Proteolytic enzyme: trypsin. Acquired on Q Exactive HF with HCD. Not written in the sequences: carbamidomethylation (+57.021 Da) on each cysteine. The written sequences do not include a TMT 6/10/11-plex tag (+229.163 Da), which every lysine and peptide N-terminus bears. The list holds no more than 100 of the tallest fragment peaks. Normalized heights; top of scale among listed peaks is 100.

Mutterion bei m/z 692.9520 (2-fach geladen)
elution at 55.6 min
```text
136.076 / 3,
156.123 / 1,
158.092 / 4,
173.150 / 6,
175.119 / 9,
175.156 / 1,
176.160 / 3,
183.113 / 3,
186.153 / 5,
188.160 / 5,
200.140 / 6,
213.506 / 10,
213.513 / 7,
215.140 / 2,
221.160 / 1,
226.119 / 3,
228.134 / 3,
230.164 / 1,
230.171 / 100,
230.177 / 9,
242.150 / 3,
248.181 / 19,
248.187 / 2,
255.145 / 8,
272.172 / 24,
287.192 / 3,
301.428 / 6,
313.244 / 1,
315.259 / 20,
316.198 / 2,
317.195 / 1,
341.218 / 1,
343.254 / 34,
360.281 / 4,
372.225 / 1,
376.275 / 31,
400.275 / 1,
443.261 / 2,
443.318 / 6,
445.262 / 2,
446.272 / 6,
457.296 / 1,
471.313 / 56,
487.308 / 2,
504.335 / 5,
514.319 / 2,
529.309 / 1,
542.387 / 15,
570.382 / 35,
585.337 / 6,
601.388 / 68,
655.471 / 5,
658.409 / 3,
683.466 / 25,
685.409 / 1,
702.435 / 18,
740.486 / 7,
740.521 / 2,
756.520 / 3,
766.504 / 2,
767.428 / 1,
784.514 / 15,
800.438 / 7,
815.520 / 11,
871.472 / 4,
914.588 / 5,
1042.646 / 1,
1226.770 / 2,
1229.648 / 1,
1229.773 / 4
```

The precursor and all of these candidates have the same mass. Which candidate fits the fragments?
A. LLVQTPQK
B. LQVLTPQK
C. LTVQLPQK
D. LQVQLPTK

Choice B (LQVLTPQK). b and y ions matched: 8 for A, 12 for B, 6 for C and 7 for D.

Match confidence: firm
Assigned peaks: 376.275 y1, 504.335 y2, 601.388 y3, 702.435 y4, 815.520 y5, 914.588 y6, 1042.646 y7, 343.254 b1, 471.313 b2, 570.382 b3, 683.466 b4, 784.514 b5, 487.308 y2-17, 685.409 y4-17, 766.504 b5-18, 315.259 a1, 443.318 a2, 542.387 a3, 655.471 a4, 756.520 a5, 200.140 internal QV-28, 215.140 internal LT, 226.119 internal PQ, 228.134 internal QV, 341.218 internal QVL, 230.171 whole tag